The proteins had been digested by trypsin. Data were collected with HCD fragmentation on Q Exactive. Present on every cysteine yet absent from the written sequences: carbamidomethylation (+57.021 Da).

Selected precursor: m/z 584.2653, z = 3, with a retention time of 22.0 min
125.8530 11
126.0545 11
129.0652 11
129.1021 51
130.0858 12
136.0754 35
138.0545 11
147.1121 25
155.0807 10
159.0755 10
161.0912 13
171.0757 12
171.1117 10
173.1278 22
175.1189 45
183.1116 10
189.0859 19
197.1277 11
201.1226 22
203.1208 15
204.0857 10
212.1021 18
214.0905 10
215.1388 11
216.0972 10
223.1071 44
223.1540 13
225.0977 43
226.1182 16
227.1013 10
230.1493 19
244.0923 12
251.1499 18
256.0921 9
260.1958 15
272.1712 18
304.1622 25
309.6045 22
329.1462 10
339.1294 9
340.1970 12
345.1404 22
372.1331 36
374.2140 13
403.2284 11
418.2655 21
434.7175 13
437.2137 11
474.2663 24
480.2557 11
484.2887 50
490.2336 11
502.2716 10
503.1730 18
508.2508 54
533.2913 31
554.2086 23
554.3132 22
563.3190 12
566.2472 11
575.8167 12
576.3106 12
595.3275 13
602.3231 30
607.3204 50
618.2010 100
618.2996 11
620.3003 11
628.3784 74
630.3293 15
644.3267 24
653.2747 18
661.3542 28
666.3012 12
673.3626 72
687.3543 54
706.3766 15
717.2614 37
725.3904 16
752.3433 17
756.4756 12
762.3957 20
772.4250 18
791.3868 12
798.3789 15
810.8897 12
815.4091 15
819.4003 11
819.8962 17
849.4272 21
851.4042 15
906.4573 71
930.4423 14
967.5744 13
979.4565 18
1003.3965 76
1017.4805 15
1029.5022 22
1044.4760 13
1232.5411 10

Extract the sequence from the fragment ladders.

Since the precursor at m/z 584.2653 has charge 3+, its neutral mass is 1749.774 Da.

y series, read from the C-terminus, starting from water plus a proton (19.018):
y1 147.1121: +128.0943 = K
y2 260.1958: +113.0837 = L/I
y4 418.2655: +158.0697 = possibly A + S, or G + T (order not shown)
y5 533.2913: +115.0258 = D
y6 661.3542: +128.0629 = Q
y7 762.3957: +101.0415 = T
y8 849.4272: +87.0315 = S
y9 906.4573: +57.0301 = G
Beyond the last y ion, up to the whole peptide (MH+): 844.32 = a gap, not read here

b ladder as read from the N-terminus, with a proton (1.007) as the base:
b2 225.0977: +224.0904 = possibly H + S (order not shown)
b3 372.1331: +147.0354 = M(+15.99)
b4 503.1730: +131.0399 = M
b5 618.2010: +115.0280 = D
b6 717.2614: +99.0604 = V

Joining the ladders at b 717.2614 and y 906.4573: 128.07 = Q

Putting the steps together: [224.0904]M(+15.99)MDVQGSTQD[158.0697]LK. This is not a full sequence. Any L could be I.

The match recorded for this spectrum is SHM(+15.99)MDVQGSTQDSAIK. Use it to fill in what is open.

224.0904 Da is SH, whose residues add up to 224.091.
158.0697 Da is SA, whose residues add up to 158.069.
Calculated mass 1749.766 Da; observed 1749.774 Da.

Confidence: probable, 95%
Identified fragments: {"147.1121": "y_1", "260.1958": "y_2", "418.2655": "y_4", "533.2913": "y_5", "661.3542": "y_6", "762.3957": "y_7", "849.4272": "y_8", "906.4573": "y_9", "225.0977": "b_2", "372.1331": "b_3", "503.1730": "b_4", "618.2010": "b_5", "309.6045": "b_5++", "717.2614": "b_6", "129.1021": "y_1-H2O", "130.0858": "y_1-NH3", "201.1226": "y_4-NH3++", "644.3267": "y_6-NH3", "1017.4805": "y_10-NH3", "345.1404": "int. TQD"}